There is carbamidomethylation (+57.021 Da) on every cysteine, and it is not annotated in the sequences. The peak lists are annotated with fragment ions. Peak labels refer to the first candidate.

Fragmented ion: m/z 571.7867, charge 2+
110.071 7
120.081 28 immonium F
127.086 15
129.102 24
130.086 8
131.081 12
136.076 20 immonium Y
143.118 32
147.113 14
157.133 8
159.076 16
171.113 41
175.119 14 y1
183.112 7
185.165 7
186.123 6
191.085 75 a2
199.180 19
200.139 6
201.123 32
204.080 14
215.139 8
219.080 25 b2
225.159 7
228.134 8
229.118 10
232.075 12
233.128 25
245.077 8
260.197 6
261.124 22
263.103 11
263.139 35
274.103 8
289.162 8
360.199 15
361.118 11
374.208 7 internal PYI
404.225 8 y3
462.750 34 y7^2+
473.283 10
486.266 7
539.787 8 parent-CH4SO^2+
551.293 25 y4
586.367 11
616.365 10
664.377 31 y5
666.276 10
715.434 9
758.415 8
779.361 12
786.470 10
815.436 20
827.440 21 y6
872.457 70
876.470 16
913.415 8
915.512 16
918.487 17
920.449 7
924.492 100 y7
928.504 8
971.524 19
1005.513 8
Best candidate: M[+15.9949]APYIFTQR
Certainty: 99%
Chemical formula: C52H79N13O14S; Theoretical neutral mass: 1141.5590 Da; Share of listed intensity explained: 35%; Backbone bonds with an ion: 6 of 8; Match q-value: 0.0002; Observed mass: 1141.559 Da; Stretches of unproven order: M1-A2, T7-Q8

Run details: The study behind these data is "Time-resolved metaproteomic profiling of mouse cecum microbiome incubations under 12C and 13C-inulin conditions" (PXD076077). Digest: trypsin. The measurements used Orbitrap Fusion as the mass spectrometer and HCD for fragmentation.